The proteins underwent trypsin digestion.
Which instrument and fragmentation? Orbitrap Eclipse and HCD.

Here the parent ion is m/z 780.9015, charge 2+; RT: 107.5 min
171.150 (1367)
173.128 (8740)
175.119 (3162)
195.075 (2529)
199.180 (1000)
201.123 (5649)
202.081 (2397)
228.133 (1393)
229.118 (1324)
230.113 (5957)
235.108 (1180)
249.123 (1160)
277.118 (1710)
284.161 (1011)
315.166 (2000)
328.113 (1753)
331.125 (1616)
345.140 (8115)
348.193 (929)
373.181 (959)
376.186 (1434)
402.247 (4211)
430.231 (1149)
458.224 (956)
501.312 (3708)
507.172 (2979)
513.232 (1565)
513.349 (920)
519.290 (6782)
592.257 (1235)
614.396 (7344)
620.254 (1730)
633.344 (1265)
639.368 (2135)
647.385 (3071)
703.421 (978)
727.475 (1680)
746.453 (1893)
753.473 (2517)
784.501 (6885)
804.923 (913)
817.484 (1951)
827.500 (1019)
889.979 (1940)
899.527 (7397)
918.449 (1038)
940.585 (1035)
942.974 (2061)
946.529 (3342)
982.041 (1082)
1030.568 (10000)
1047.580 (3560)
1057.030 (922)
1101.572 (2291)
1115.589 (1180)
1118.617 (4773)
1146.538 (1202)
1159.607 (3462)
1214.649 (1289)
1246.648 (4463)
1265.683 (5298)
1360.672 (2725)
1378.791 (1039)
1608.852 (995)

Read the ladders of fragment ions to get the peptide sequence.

A neutral mass of 1559.788 Da follows from the precursor at m/z 780.9015 with charge 2+.

The y-ion series, read from the C-terminus, with a start of 19.018 (water plus a proton):
y1 175.119: +156.101 = R
y3 402.247: +227.128 = possibly A + R, or L/I + N, or Q + V (order not shown)
y4 501.312: +99.065 = V
y5 614.396: +113.084 = L/I
y6 727.475: +113.079 = L/I
y7 784.501: +57.026 = G
y8 899.527: +115.026 = D
y9 1030.568: +131.041 = M
y10 1159.607: +129.039 = E
y11 1246.648: +87.041 = S
y12 1360.672: +114.024 = N
Last y ion to whole peptide (MH+): 200.12 = possibly L/I + S, or T + V (order not shown)

Stepping through the b ions from the N-terminus, beginning from a proton (1.007):
b2 201.123: +200.116 = possibly L/I + S, or T + V (order not shown)
b3 315.166: +114.043 = N

Combined: (200.116 Da)NSEMDGLLV(227.128 Da)R. These steps give only the mass of each gap. L is written for L/I.

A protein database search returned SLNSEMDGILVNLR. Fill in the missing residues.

- SL: calculated 200.116, observed 200.116
- NL: calculated 227.127, observed 227.128
Calculated mass 1559.798 Da; observed 1559.788 Da.

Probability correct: 99%
Assignments: 175.119 y1 | 402.247 y3 | 501.312 y4 | 614.396 y5 | 727.475 y6 | 784.501 y7 | 899.527 y8 | 1030.568 y9 | 1159.607 y10 | 1246.648 y11 | 1360.672 y12 | 201.123 b2 | 315.166 b3 | 513.232 b5-H2O | 173.128 a2 | 202.081 internal NS | 228.133 internal LN | 331.125 internal NSE